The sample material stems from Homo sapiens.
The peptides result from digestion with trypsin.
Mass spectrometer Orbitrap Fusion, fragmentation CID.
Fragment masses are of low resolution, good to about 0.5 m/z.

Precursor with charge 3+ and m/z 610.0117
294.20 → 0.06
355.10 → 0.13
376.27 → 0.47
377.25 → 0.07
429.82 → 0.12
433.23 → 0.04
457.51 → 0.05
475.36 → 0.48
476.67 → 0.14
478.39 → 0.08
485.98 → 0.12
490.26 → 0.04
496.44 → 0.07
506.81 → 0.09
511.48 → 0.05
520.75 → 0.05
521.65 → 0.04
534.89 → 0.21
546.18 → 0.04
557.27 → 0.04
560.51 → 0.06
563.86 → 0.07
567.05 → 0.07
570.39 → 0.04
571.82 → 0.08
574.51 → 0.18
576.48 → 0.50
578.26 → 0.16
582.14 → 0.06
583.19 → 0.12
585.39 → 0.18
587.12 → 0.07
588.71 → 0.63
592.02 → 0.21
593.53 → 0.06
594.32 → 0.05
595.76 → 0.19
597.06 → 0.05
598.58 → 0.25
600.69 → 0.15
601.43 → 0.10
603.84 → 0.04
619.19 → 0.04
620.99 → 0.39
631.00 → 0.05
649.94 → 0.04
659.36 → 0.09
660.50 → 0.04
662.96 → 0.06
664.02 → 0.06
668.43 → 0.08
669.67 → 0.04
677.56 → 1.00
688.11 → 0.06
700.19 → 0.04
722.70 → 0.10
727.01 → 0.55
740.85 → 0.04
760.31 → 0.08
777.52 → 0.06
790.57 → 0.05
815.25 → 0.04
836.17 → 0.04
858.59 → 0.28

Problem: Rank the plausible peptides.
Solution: [TMT6plex]-HEC[Carbamidomethyl]MAPLTALVK[TMT6plex] (confidence 0.99)

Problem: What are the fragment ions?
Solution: 376.27 -> y1, 377.25 -> y1 M+1, 429.82 -> b5^2, 475.36 -> y2, 485.98 -> y7^2, 534.89 -> b7^2, 576.48 -> b8-18^2, 585.39 -> b8^2, 588.71 -> y3, 620.99 -> b9^2, 659.36 -> y4, 660.50 -> y4 M+1, 668.43 -> b10-18^2, 677.56 -> b10^2, 727.01 -> b11^2, 760.31 -> y5, 858.59 -> b5

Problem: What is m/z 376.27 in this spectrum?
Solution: The ion y1 accounts for m/z 376.27: the last residue (K), charge 1+.

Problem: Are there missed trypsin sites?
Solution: No.